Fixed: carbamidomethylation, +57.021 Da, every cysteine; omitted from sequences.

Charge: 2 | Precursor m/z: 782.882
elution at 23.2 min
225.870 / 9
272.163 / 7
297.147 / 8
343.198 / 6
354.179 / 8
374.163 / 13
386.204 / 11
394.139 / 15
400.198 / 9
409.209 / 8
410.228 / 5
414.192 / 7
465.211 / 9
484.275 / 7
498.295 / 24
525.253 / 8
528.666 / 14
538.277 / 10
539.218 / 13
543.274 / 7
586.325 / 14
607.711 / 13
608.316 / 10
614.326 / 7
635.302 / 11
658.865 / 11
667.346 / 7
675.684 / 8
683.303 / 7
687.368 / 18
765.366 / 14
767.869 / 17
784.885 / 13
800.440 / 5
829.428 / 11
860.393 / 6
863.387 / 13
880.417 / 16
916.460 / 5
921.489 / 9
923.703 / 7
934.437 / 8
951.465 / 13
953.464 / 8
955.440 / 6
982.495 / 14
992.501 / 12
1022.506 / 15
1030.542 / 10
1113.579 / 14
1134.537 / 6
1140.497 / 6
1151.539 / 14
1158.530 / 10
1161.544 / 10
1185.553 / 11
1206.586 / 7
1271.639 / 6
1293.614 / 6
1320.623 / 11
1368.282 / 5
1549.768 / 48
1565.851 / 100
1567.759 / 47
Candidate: SLAAAEAANNQDYVK
Conf.: probable
Other contenders: none in contention
Elemental formula: C66H105N19O25 | Calculated mass: 1563.7529 Da | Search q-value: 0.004 | Precursor neutral mass: 1563.749 Da | Termini: one end was not made by the enzyme
Peak labels:
- b3, 272.163
- b4, 343.198
- b6, 543.274
- a7, 586.325
- b7, 614.326
- y5-NH3, 635.302
- b8-H2O, 667.346
- y7-NH3, 863.387
- y7, 880.417
- y8-NH3, 934.437
- y8, 951.465
- y9, 1022.506
- y10, 1151.539
- y12, 1293.614

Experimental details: The sample was sourced from Flavobacterium johnsoniae. Proteins were cut into peptides with trypsin. Measured on timsTOF Pro.